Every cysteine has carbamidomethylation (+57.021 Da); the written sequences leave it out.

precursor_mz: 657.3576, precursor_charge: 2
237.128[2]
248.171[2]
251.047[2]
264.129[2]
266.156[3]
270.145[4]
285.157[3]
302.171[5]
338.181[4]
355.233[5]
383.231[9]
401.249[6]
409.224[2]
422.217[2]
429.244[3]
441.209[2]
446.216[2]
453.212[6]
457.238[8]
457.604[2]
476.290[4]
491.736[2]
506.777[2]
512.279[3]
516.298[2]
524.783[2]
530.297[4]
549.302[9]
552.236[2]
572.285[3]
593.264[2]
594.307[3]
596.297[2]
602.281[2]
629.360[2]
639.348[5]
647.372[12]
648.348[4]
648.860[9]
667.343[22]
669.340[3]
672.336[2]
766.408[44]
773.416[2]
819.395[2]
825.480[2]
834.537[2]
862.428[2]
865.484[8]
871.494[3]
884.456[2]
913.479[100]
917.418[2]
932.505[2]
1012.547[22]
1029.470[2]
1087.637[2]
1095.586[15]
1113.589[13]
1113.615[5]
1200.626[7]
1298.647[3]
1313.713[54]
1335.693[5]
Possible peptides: {"LSTVFVK(hib)DYR": 0.90}
PTMs: hydroxyisobutyrylation on K7
Molecular formula: C61H96N14O18
Calculated mass: 1312.7027 Da
Explained intensity: 70%
Bonds covered: 8 of 9
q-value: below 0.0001
Source protein: Microtubule-actin cross-linking factor 1, isoforms 6/7 (Macf1, Q69ZZ9)
Taxon: Mus musculus
Neutral mass: 1312.701 Da
Annotated peaks:
302.171 b3
338.181 y2
383.231 b4-H2O
453.212 y3
457.238 y6²⁺
506.777 y7²⁺
530.297 b5-H2O
629.360 b6-H2O
647.372 b6
648.348 p-H2O²⁺
667.343 y4
766.408 y5
913.479 y6
1012.547 y7
1095.586 y8-H2O
1113.589 y8
1200.626 y9
1313.713 p

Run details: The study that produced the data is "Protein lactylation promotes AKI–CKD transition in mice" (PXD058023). Organism of origin: Mus musculus. The sample: material: kidney. Cleavage enzyme: trypsin. Spectra from timsTOF Pro. Fragment m/z values are singly charged equivalents where a charge could be assigned, and as recorded otherwise.